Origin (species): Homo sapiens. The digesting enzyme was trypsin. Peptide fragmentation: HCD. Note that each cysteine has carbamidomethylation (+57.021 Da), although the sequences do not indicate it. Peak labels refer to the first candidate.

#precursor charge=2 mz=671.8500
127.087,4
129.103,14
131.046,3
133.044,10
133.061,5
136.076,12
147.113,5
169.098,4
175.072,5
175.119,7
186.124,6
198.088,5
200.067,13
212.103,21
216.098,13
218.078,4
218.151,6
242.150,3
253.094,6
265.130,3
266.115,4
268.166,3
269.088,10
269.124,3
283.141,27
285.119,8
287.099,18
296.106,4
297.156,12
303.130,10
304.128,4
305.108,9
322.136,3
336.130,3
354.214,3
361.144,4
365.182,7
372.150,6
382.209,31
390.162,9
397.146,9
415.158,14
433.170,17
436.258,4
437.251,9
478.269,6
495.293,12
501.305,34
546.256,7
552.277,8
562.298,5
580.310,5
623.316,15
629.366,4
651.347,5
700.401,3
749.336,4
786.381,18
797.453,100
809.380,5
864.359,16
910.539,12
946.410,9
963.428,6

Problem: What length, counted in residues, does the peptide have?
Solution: Residues: 13.

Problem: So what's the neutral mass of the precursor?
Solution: 1341.685 Da [(m/z − 1.00728) × 2].

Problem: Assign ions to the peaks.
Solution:
797.453 → y8
501.305 → y5
287.099 → b3-H2O
433.170 → b4
129.103 → y1-H2O
415.158 → b4-H2O
200.067 → b2-H2O
297.156 → internal PAQ
910.539 → y9
303.130 → internal SSQ
305.108 → b3
285.119 → internal SSQ-H2O
546.256 → b5
218.151 → y2
147.113 → y1
580.310 → internal PAQPSV
218.078 → b2
629.366 → y6
700.401 → y7
131.046 → b1

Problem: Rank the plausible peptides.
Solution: (carb)-SSSQIPAQPSVAK (secure, 99%)

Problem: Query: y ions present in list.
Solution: y1, y2, y5, y6, y7, y8 and y9.

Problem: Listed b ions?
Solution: b1, b2, b3, b4 and b5.

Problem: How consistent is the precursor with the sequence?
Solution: The error is -2.5 ppm relative to the theoretical m/z of 671.8517.

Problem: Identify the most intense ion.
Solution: That's y8 at m/z 797.453, in other words the last 8 residues (PAQPSVAK), charge 1+.